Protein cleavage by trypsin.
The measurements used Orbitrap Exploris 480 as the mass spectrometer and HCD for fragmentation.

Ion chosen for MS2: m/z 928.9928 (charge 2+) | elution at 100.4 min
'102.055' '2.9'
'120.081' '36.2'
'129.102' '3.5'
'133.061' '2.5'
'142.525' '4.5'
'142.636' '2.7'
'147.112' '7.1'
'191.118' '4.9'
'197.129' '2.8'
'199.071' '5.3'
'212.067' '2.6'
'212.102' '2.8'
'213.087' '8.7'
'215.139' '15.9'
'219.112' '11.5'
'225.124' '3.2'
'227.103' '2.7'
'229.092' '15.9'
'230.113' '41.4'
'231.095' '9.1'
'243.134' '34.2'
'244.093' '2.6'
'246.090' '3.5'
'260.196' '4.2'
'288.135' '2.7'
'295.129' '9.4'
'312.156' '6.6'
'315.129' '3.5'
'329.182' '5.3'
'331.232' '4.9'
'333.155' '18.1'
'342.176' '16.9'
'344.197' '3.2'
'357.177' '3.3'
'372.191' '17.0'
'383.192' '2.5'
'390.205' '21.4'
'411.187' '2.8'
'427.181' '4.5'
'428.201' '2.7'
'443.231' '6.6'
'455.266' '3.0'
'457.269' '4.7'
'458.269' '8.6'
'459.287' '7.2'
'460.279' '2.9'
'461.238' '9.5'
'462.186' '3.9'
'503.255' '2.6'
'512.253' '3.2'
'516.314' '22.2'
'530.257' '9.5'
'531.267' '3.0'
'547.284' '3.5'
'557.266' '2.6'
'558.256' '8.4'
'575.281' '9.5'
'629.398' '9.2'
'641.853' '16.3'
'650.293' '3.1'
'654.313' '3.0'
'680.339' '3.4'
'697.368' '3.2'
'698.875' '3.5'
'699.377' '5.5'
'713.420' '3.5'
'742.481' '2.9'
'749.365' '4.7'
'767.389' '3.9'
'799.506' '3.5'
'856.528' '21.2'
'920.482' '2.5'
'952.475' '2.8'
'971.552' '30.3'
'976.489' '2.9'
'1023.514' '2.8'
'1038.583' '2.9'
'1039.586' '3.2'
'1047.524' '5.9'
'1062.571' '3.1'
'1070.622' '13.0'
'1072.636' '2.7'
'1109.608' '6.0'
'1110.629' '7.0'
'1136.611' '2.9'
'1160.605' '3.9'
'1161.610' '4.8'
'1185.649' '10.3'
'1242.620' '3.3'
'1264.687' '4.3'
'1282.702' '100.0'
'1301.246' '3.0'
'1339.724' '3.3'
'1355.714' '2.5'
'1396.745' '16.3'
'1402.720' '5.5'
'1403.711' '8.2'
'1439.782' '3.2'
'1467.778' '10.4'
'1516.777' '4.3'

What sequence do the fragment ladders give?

The precursor, m/z 928.9928 with charge state 2+, has neutral mass 1855.971 Da.

Starting from water plus a proton (19.018), the y series reads from the C-terminus:
y1 147.112: +128.094 = K
y2 260.196: +113.084 = L/I
y3 331.232: +71.036 = A
y 459.287: +128.055 = a mass that would fit Q, or A + G
y 516.314: +57.027 = G
y 629.398: +113.084 = L/I
y 742.481: +113.083 = L/I
y 799.506: +57.025 = G
y 856.528: +57.022 = G
y 971.552: +115.024 = D
y 1070.622: +99.070 = V
y 1185.649: +115.027 = D
y 1282.702: +97.053 = P
y 1396.745: +114.043 = N
y 1467.778: +71.033 = A
From the last y ion to the whole peptide (MH+): 389.20 = an open gap

b ions in order from the N-terminus, measured from a proton (1.007):
b2 243.134: +242.127 = a mass that would fit E + L/I, or K + N
b3 390.205: +147.071 = F
b4 461.238: +71.033 = A
b5 575.281: +114.043 = N

So far the sequence reads {242.127}FANPDVDGGLLG{128.055}ALK, with masses in place of the unread parts. I and L are not distinguished.

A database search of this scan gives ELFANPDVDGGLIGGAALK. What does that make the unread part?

The gap of 242.127 is EL, calculated 242.127.
The gap of 128.055 is GA, calculated 128.059.
Whole peptide: calculated 1855.968 Da, measured 1855.971.

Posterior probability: 99%
Labelled peaks: 102.055 a1, 120.081 Imm-F, 129.102 y1-H2O, 147.112 y1, 191.118 int(FA-CO), 212.102 int(NP), 213.087 int(PD), 215.139 a2, 219.112 int(FA), 225.124 b2-H2O, 243.134 b2, 260.196 y2, 312.156 int(PDV), 331.232 y3, 333.155 int(FAN), 372.191 b3-H2O, 390.205 b3, 427.181 int(PDVD), 443.231 b4-H2O, 459.287 y5, 461.238 b4, 516.314 y6, 547.284 a5, 557.266 b5-H2O, 558.256 b5-NH3, 575.281 b5, 629.398 y7, 641.853 y14++, 698.875 y15++, 699.377 y15++ iso1, 742.481 y8, 799.506 y9, 856.528 y10, 920.482 prec-NH3++, 971.552 y11, 1070.622 y12, 1185.649 y13, 1264.687 y14-H2O, 1282.702 y14, 1396.745 y15, 1467.778 y16